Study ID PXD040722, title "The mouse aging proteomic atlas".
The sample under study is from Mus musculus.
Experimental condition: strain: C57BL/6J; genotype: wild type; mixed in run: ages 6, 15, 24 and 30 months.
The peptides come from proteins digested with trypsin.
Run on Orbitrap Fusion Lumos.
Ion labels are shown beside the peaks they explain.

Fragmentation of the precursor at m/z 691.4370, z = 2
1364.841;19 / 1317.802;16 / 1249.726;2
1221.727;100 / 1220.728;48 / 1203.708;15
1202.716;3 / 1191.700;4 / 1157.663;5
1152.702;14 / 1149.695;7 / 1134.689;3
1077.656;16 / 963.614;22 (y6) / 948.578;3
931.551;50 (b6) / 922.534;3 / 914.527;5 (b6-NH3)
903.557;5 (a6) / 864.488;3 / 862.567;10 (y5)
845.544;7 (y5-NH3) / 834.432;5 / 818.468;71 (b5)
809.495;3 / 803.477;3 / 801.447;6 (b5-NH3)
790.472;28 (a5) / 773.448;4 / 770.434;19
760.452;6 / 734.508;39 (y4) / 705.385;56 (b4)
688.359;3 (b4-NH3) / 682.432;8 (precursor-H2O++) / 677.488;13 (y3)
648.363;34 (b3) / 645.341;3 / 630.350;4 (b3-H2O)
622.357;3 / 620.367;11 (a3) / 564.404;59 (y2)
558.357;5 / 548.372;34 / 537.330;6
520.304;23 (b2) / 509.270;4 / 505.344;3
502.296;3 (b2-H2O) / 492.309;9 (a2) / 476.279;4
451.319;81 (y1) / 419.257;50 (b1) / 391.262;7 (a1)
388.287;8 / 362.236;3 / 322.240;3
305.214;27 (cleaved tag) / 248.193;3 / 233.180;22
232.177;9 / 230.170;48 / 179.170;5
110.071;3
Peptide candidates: {"(tmtpro)-NTQGILK(tmtpro)": 0.99}
Elemental formula: C49[13C]14H110N12[15N]4O17; Intensity explained: 57%; Cleavages seen: 6 of 6; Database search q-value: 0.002; Order not fixed by the main ion series: none